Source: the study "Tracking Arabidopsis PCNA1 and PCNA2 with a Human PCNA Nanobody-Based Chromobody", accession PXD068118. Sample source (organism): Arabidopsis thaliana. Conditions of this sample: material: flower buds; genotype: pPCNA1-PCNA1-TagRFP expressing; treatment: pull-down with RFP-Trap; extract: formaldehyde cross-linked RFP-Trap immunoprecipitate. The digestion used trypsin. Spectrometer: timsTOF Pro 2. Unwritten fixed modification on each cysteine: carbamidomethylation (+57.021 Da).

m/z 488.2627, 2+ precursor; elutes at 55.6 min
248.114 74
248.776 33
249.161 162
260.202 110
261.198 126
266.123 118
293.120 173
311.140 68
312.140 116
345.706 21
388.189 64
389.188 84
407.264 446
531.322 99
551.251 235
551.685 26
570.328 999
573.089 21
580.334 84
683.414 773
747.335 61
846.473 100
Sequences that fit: {"EYLYFLK": 0.99}
Calculated mass: 974.5113 Da
Precursor error: -0.5 ppm
Matched intensity: 67%
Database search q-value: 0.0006
Precursor neutral mass: 974.511 Da
What each peak is: 311.140 -> int(YF); 388.189 -> b(3)-H2O; 407.264 -> y(3); 551.251 -> b(4)-H2O; 570.328 -> y(4); 683.414 -> y(5); 846.473 -> y(6)